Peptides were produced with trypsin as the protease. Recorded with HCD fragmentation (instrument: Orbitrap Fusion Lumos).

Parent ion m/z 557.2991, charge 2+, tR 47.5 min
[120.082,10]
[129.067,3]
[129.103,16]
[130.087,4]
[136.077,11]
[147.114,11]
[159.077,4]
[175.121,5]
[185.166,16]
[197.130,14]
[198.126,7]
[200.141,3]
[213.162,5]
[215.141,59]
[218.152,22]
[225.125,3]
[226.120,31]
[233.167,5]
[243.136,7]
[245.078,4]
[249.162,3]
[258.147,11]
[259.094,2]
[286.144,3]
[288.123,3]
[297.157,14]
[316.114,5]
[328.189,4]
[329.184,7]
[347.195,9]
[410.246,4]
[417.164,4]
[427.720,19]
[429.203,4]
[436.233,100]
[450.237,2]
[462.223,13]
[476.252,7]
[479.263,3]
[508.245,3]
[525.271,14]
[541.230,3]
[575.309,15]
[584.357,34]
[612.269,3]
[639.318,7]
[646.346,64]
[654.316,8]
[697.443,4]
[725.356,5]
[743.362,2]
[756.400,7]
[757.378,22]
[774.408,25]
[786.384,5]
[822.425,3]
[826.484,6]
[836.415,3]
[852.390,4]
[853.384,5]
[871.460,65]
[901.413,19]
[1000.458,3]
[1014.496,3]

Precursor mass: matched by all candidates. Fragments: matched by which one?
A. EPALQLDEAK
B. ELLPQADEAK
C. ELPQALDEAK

ELPQALDEAK, choice C. The number of matched b and y ions is 5 for A, 7 for B and 10 for C.

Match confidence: 99%
Fragment ions: 129.103 is y1-H2O | 130.087 is y1-NH3 | 147.114 is y1 | 198.126 is PQ-CO internal | 200.141 is y2-H2O | 215.141 is a2 | 218.152 is y2 | 225.125 is b2-H2O | 226.120 is PQ internal | 243.136 is b2 | 245.078 is DE internal | 297.157 is PQA internal | 316.114 is DEA internal | 329.184 is y3-H2O | 347.195 is y3 | 410.246 is LPQA internal | 427.720 is y8-NH3²⁺ | 429.203 is ALDE internal | 436.233 is y8²⁺ | 450.237 is b4-H2O | 462.223 is y4 | 525.271 is PQALD internal | 575.309 is y5 | 646.346 is y6 | 654.316 is PQALDE internal | 756.400 is y7-H2O | 757.378 is y7-NH3 | 774.408 is y7 | 871.460 is y8